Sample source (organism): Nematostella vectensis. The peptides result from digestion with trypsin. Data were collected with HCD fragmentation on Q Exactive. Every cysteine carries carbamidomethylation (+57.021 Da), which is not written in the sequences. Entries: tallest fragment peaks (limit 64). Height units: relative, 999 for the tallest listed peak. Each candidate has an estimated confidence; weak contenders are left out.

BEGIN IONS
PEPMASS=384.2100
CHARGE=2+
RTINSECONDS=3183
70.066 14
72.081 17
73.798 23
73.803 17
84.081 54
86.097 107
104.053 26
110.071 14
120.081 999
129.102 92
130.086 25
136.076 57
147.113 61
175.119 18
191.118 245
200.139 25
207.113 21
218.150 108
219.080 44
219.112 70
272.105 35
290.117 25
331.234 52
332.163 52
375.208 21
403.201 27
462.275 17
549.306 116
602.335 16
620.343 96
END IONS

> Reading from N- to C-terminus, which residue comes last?
K = lysine.

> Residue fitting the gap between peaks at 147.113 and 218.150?
The match is alanine (A): gap 71.037, residue mass 71.037.

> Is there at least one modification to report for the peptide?
No, none.

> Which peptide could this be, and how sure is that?
FASMIAK
Probability correct: 99%

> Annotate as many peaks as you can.
y_1+ 147.113, y_2+ 218.150, y_3+ 331.234, y_4+ 462.275, y_5+ 549.306, y_6+ 620.343, b_2+ 219.112, y_1-H2O+ 129.102, y_1-NH3+ 130.086, y_2-H2O+ 200.139, y_6-H2O+ 602.335, a_2+ 191.118, prec-H2O++ 375.208, int SM 219.080, int ASM-H2O 272.105, int ASM 290.117, int SMI 332.163, int ASMI 403.201, imm. K-NH3 84.081, imm. L/I 86.097, imm. M 104.053, imm. F 120.081